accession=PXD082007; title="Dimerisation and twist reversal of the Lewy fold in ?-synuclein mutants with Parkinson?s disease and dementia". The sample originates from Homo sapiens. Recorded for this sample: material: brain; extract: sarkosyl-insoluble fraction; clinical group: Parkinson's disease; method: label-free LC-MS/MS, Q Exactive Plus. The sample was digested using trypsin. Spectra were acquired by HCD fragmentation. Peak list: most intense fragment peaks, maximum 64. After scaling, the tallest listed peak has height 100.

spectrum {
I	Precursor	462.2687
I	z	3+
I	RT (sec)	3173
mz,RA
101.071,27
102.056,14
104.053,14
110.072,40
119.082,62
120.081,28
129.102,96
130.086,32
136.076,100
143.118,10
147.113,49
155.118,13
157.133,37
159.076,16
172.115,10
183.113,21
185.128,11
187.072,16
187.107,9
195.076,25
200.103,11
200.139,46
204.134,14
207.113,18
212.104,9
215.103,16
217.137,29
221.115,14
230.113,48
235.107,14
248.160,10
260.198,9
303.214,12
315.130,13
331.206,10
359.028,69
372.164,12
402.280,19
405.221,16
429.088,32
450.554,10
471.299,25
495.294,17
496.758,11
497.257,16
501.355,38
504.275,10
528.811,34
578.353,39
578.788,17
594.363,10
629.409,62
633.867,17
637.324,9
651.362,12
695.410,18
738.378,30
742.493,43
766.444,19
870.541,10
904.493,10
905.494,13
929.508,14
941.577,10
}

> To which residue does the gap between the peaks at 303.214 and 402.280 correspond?
It works out to 99.066, which fits valine (V) (residue mass 99.068).

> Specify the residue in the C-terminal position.
K = lysine.

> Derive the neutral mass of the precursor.
From (m/z − 1.00728) × 3 we get 1383.784 Da.

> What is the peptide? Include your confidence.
{"TQVDAQLQVVRK": "99%"}

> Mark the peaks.
- y1-H2O, 129.10
- y5, 629.41
- y1, 147.11
- b2, 230.11
- y6, 742.49
- y4, 501.36
- y9^2, 528.81
- y1-NH3, 130.09
- b7-H2O, 738.38
- imm Q, 101.07
- y8^2, 471.30
- y3, 402.28
- y11-NH3^2, 633.87
- int. DAQ, 315.13
- y2, 303.21
- b2-H2O, 212.10

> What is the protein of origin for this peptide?
E3 ubiquitin-protein ligase BRE1A (RNF20, Q5VTR2), residues 793 to 804.

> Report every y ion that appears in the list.
y1, y2, y3, y4, y5, y6, y8 and y9.

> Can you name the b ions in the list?
b2.

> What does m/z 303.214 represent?
What appears at m/z 303.214 is y2, namely the last 2 residues (RK), charge 1+.